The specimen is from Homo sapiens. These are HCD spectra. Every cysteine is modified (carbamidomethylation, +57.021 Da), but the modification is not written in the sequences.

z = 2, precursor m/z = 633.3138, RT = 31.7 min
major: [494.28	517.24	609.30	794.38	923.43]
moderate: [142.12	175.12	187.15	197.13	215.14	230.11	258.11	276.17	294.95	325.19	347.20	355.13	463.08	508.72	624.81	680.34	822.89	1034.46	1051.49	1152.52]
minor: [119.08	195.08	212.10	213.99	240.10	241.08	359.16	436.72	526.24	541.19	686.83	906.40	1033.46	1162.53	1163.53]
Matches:
#1 LTQENADFATR, 99%
Modifications: none
Monoisotopic mass: 1264.6048 Da
Mass error: +6.5 ppm
Share of listed intensity explained: 82%
Protein: Solute carrier family 12 member 8 (SLC12A8, A0AV02)
Location: 686-696
Taxon: Homo sapiens
Precursor neutral mass: 1264.613 Da
Order not shown by the fragments: none
Annotated peaks:
- 175.12: y_1
- 187.15: a_2
- 197.13: b_2-H2O
- 212.10: internal TQ-H2O
- 215.14: b_2
- 230.11: internal TQ
- 240.10: internal QE-H2O
- 258.11: internal QE
- 276.17: y_2
- 325.19: b_3-H2O
- 347.20: y_3
- 359.16: internal TQE
- 494.28: y_4
- 517.24: y_9-H2O++
- 526.24: y_9++
- 609.30: y_5
- 680.34: y_6
- 794.38: y_7
- 906.40: y_8-NH3
- 923.43: y_8
- 1034.46: y_9-NH3
- 1051.49: y_9
- 1152.52: y_10